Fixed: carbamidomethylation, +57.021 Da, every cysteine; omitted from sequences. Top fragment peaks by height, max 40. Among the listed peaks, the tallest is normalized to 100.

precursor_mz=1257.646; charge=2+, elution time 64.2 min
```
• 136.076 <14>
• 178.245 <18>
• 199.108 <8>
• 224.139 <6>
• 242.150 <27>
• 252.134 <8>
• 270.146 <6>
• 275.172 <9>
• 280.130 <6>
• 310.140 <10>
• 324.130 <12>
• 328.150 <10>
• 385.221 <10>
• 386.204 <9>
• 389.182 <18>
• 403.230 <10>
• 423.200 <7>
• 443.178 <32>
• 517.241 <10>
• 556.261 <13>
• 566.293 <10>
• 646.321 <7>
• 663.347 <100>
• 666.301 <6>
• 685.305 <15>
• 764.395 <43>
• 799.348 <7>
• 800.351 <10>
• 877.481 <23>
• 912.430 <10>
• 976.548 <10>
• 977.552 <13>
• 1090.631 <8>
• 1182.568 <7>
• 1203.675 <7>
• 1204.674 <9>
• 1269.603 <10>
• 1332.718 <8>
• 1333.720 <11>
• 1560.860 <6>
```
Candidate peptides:
1. (+43.01)-NIPTEDLENLENLVLTPYQQK (confidence 0.30)
2. another sequence or form (confidence 0.70)
Matched peaks:
```
• 136.076 <14> = imm(Y)
• 178.245 <18> = ?
• 199.108 <8> = int. PT
• 224.139 <6> = ?
• 242.150 <27> = ?
• 252.134 <8> = ?
• 270.146 <6> = ?
• 275.172 <9> = y2+
• 280.130 <6> = ?
• 310.140 <10> = int. PTE-H2O
• 324.130 <12> = ?
• 328.150 <10> = int. PTE
• 385.221 <10> = y3-H2O+
• 386.204 <9> = y3-NH3+
• 389.182 <18> = int. PYQ
• 403.230 <10> = y3+
• 423.200 <7> = ?
• 443.178 <32> = int. PTED
• 517.241 <10> = int. PYQQ
• 556.261 <13> = int. PTEDL
• 566.293 <10> = y4+
• 646.321 <7> = y5-NH3+
• 663.347 <100> = y5+
• 666.301 <6> = ?
• 685.305 <15> = int. PTEDLE
• 764.395 <43> = y6+
• 799.348 <7> = ?
• 800.351 <10> = ?
• 877.481 <23> = y7+
• 912.430 <10> = ?
• 976.548 <10> = y8+
• 977.552 <13> = ?
• 1090.631 <8> = ?
• 1182.568 <7> = b10+
• 1203.675 <7> = y10+
• 1204.674 <9> = y10+ isotope
• 1269.603 <10> = ?
• 1332.718 <8> = y11+
• 1333.720 <11> = y11+ isotope
• 1560.860 <6> = ?
```

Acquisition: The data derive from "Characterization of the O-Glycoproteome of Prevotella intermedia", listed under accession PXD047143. Sampled organism(s): Prevotella intermedia ATCC 25611 = DSM 20706. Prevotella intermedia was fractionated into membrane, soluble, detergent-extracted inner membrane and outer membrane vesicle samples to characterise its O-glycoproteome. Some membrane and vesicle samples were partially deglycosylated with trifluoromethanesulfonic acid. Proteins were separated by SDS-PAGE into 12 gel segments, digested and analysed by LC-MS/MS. Experimental condition: strain: ATCC 25611. Protease used: trypsin. MS instrument: Orbitrap Fusion Lumos.